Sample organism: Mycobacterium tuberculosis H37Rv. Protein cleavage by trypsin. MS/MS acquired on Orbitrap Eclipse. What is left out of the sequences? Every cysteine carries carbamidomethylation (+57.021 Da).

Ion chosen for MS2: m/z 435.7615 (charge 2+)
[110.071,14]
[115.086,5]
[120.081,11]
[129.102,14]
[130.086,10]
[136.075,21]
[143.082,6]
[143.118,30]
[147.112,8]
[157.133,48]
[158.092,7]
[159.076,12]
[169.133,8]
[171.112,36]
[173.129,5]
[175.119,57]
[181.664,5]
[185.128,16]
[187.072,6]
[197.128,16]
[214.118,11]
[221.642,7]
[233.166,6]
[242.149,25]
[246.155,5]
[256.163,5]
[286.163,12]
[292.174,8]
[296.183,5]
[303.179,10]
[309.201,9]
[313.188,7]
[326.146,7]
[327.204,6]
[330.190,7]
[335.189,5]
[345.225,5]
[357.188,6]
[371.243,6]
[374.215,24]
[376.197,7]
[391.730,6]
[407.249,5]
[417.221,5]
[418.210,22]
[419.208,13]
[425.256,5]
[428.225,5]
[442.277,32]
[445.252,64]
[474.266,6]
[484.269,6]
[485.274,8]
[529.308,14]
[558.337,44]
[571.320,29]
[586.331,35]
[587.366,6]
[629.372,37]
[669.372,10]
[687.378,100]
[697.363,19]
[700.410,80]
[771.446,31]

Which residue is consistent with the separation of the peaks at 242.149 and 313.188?
The step is 71.039; alanine (A) has residue mass 71.037 and matches it.

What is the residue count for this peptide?
Peptide length = 10 residues.

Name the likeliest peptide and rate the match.
VAAALAAGAR (confidence 99%)

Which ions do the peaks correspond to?
int(AA-CO) = 115.086, int(AA) = 143.082, a2 = 143.118, y1-NH3 = 158.092, b2 = 171.112, y1 = 175.119, int(AAA) = 214.118, b3 = 242.149, y2 = 246.155, int(AAL) = 256.163, y3 = 303.179, b4 = 313.188, int(AAAL) = 327.204, y4-NH3 = 357.188, y4 = 374.215, y5-NH3 = 428.225, y5 = 445.252, y6 = 558.337, y7 = 629.372, y8 = 700.410, y9 = 771.446
Probably co-isolated: ALTGSPVAR (2+, m/z 436.25): b2 = 185.128, y3 = 345.225, y4 = 442.277, y5 = 529.308, y6 = 586.331, y7 = 687.378